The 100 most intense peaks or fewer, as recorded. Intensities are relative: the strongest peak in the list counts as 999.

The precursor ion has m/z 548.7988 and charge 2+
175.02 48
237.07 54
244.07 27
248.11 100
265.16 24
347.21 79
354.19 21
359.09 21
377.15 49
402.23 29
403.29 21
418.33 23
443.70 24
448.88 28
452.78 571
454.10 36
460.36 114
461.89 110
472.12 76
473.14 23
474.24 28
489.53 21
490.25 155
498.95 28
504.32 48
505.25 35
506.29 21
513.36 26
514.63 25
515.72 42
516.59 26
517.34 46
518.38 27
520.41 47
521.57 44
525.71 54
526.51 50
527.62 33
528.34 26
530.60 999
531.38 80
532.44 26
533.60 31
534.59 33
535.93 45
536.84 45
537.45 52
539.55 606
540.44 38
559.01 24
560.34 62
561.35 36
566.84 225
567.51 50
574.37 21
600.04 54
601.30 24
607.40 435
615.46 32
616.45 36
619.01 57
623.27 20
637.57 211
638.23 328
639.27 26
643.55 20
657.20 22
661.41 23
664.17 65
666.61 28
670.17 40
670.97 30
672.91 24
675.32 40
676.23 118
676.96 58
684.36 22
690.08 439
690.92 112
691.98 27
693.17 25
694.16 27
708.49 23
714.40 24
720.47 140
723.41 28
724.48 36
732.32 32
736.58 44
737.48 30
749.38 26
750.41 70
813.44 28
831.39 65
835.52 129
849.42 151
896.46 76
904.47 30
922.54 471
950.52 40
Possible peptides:
#1 SSSDIFLVTK | 99%
Modified residues: none | Formula: C49H81N11O17 | Theoretical neutral mass: 1095.5812 Da | Share of listed intensity explained: 40% | Cleavages seen: 8 of 9 | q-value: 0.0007 | Measured neutral mass: 1095.583 Da
Annotated peaks:
b2 175.02
b3-18 244.07
y2 248.11
y3 347.21
b4-18 359.09
b4 377.15
y8-18^2 452.78
y4 460.36
y8^2 461.89
b5 490.25
precursor-18^2 539.55
y5 607.40
y6 720.47
b7 750.41
b8-18 831.39
y7 835.52
b8 849.42
y8 922.54
b9 950.52

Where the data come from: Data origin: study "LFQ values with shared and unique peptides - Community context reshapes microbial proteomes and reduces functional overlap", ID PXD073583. Experimental condition: medium: YCFA medium. The sample was digested using trypsin. Tandem mass spectra were obtained by CID. Fragment tolerance: 0.5 m/z.